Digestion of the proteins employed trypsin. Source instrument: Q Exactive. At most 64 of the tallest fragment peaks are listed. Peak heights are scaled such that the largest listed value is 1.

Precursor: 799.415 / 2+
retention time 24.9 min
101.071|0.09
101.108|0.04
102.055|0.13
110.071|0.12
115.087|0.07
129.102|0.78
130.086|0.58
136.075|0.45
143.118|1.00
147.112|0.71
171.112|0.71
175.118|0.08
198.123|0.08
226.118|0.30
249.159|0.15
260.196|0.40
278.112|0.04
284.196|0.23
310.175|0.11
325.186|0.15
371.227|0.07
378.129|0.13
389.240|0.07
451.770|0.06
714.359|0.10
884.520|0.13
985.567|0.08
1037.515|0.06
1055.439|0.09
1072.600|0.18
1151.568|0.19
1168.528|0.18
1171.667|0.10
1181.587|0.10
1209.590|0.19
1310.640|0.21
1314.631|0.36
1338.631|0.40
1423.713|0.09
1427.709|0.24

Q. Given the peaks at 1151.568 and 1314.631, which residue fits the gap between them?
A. Here the gap is 163.063, a match for tyrosine (Y) with its residue mass of 163.063.

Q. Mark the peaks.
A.
mz,ion
147.11,y1 +K
260.20,y2 +L
389.24,y3 +E
1037.52,y8
1151.57,y9 +N
1314.63,y10 +Y
1427.71,y11 +L
714.36,y11^2+
171.11,b2 +AV
284.20,b3 +L
1209.59,b10
1338.63,b11 +E
129.10,y1-18
130.09,y1-17
371.23,y3-18
143.12,a2
1181.59,a10
1310.64,a11
278.11,int. YN
101.11,K immonium
102.06,E immonium
136.08,Y immonium

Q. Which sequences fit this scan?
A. AVLYNYREAEELK (confidence 99%)
Likely also present: KAPQVSTPTLVEIGR/2 at m/z 798.46, with y1 175.12, y8 884.52, y9 985.57, y10 1072.60, y11 1171.67